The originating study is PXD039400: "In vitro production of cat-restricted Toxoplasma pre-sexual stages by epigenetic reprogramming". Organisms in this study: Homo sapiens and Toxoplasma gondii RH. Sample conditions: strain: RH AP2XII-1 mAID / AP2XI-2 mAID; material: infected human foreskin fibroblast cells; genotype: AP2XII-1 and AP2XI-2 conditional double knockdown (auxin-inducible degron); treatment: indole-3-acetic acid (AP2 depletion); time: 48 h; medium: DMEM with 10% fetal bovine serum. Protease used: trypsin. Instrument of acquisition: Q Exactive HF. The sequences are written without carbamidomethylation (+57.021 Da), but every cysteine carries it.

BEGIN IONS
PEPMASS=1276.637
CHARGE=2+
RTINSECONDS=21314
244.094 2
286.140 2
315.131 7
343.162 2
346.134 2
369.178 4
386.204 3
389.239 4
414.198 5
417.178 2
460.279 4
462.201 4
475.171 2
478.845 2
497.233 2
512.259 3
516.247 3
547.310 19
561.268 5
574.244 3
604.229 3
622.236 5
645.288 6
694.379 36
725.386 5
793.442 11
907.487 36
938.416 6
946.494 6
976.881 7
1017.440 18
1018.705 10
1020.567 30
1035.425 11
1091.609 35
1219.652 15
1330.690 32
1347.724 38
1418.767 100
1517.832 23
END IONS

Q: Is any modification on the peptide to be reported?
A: No, nothing to report.

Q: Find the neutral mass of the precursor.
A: 2551.259 Da, the result of (m/z minus 1.00728) times 2.

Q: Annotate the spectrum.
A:
389.239	y3
460.279	y4
547.310	y5
694.379	y6
793.442	y7
907.487	y8
1020.567	y9
1091.609	y10
1219.652	y11
1347.724	y12
1418.767	y13
1517.832	y14
315.131	b4
414.198	b5
561.268	b6
1035.425	b10
1330.690	y12-NH3
386.204	a5
244.094	int(GGE)
286.140	int(GEV)
343.162	int(GGEV)
475.171	int(TDEE)

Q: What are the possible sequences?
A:
1. AGGEVFTDEEVAQQALNVFSALEK [0.99]

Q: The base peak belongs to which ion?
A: That peak, m/z 1418.767, is y13: the last 13 residues (AQQALNVFSALEK), charge 1+.

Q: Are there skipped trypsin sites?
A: It has none.

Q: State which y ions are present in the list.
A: y3, y4, y5, y6, y7, y8, y9, y10, y11, y12, y13 and y14.